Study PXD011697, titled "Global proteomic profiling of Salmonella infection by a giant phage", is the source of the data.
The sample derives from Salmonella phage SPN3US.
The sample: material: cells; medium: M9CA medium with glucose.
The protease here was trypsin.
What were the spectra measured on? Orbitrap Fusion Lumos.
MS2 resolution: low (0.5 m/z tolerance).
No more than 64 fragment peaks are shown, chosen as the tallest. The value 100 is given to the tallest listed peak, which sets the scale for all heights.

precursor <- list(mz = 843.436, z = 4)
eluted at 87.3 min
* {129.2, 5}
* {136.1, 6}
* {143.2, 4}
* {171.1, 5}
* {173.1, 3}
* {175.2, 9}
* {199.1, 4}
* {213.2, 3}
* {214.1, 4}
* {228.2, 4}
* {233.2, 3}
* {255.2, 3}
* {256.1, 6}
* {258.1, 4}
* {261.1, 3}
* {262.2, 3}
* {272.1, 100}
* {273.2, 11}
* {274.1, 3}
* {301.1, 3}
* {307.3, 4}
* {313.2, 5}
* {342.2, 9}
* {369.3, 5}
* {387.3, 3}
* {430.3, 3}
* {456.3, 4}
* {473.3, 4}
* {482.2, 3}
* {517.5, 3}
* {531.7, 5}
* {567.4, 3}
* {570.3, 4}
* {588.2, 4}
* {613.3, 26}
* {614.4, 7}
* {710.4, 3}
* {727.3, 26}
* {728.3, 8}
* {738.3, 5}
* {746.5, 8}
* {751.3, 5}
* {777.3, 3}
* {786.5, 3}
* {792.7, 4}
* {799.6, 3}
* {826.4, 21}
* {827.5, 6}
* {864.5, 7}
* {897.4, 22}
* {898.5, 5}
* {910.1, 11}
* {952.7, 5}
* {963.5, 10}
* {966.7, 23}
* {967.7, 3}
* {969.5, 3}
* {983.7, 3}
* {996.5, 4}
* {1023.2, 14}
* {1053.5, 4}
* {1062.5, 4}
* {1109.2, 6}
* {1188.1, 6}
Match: TADGKDYLVVATTRPETILGDTGVAVNPEDPR
Conf.: possible
Could also be: TADGKDYLVVATTRPETLLGDTGVAVNPEDPR (possible)
Precursor neutral mass: 3369.715 Da
What each peak is under the best match: 272.1: y2; 727.3: y6; 613.3: y5; 966.7: b18++; 897.4: y8; 826.4: y7; 1023.2: b19++; 910.1: b17++; 963.5: b9; 175.2: y1; 746.5: b14++; 728.3: y6 M+1; 864.5: b8; 614.4: y5 M+1; 1188.1: b23++; 136.1: Imm-Y; 1109.2: b21++; 369.3: y3-H2O; 898.5: y8 M+1; 531.7: b10++; 751.3: b7; 588.2: b6; 456.3: b5-NH3; 473.3: b5; 570.3: b6-H2O; 1053.5: y10; 996.5: y9; 1062.5: b10; 255.2: y2-NH3; 173.1: b2; 387.3: y3